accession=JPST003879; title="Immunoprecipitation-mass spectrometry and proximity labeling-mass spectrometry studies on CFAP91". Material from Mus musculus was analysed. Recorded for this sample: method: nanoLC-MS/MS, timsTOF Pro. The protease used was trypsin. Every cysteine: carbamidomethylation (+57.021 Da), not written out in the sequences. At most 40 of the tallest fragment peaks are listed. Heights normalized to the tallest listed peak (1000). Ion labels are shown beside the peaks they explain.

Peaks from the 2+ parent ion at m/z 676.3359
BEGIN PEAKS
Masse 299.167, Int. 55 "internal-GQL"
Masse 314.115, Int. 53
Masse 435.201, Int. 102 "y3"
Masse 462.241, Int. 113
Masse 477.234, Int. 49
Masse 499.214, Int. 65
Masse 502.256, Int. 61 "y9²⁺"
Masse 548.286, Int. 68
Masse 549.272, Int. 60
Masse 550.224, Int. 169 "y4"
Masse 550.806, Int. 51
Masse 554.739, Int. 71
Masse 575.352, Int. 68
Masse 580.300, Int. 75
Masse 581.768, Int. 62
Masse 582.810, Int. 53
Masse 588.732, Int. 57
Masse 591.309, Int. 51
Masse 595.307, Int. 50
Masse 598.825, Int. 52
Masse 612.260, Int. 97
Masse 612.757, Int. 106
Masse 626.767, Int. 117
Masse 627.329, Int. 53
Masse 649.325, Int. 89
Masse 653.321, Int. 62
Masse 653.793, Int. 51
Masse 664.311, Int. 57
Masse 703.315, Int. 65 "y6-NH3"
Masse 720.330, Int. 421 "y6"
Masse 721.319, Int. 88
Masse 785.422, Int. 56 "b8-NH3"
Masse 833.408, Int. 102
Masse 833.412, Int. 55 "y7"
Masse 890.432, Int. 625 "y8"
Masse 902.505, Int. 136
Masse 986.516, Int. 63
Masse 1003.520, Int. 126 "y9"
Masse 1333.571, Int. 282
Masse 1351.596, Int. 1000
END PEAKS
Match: YGQLGLGIDCQK (99%)
Modified residues: only the fixed ones
Molecular formula: C58H94N16O19S
Mass error: -2.2 ppm
Intensity explained: 34%
Cleavages seen: 6 of 11
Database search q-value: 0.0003
Source protein: Probable E3 ubiquitin-protein ligase HERC4 (Herc4, Q6PAV2)
Position in protein: 166-177
Protein's organism: Mus musculus
Observed mass: 1350.657 Da
Order taken from the database: Y1-Q3, G7-I8, C10-K12